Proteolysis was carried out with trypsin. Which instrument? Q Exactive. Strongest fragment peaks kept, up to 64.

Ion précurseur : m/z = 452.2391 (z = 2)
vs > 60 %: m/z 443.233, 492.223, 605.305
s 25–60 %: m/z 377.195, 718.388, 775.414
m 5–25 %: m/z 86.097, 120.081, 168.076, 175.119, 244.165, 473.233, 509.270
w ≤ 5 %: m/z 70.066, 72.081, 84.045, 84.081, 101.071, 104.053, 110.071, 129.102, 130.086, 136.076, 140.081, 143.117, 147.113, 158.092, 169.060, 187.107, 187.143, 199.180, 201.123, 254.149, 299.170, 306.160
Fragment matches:
- 175.119: y(1)
- 306.160: y(2)
- 377.195: y(3)
- 492.223: y(4)
- 605.305: y(5)
- 718.388: y(6)
- 775.414: y(7)
- 299.170: b(3)
- 168.076: b(2)-H2O
- 169.060: b(2)-NH3
- 509.270: b(5)-H2O
- 101.071: a(1)
- 158.092: a(2)
- 443.233: precursor-H2O++
- 84.045: imm Q-NH3
- 86.097: imm L/I
- 104.053: imm M
Plausible peptides:
  QGLLDAMR, probability 0.99
Modified residues: none; Monoisotopic mass: 902.4644 Da; Error: -0.8 ppm; Explained intensity: 89%; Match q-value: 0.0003; Residues the ladder does not order: none